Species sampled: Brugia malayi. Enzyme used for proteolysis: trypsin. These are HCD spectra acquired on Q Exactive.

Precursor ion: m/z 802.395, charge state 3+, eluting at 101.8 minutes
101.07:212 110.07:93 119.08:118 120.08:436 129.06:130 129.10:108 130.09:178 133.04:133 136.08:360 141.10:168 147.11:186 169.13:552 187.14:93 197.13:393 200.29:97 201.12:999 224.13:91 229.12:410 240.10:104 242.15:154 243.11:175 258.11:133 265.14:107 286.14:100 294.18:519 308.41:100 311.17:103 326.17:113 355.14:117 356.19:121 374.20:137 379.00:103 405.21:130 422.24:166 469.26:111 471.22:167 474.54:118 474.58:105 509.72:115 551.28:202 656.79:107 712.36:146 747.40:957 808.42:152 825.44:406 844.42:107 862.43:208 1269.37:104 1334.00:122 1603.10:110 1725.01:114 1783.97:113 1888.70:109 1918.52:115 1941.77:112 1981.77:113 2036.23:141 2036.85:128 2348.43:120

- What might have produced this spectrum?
  #1 DLGGQIQILTC[Carbamidomethyl]SEQDPVEQFK, probability 99%

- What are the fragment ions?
  201.12 is a2; 747.40 is y6; 169.13 is int(PV-CO); 294.18 is y2; 120.08 is imm F; 229.12 is b2; 825.44 is b8; 197.13 is int(PV); 101.07 is imm Q; 862.43 is y7; 551.28 is y4; 147.11 is y1; 130.09 is y1-NH3; 243.11 is int(GGQ); 471.22 is b5; 422.24 is y3; 242.15 is int(QI); 808.42 is b8-NH3; 712.36 is b7; 374.20 is y6^2; 258.11 is int(EQ); 133.04 is imm C(cam); 405.21 is y3-NH3; 356.19 is int(LGGQ); 326.17 is int(PVE); 129.10 is y1-H2O; 844.42 is y7-H2O; 240.10 is int(EQ-H2O); 286.14 is b3

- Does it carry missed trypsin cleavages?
  There are none.

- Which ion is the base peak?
  That's a2 at m/z 201.12, in other words the first 2 residues (DL), charge 1+, minus CO.

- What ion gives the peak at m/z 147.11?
  The signal at m/z 147.11 is annotated y1: the last residue (K), charge 1+.

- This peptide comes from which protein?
  Bm7438 (Bm7438, A0A0K0JSF1), residues 70 to 90; the same sequence is also encoded elsewhere (other genes: 1).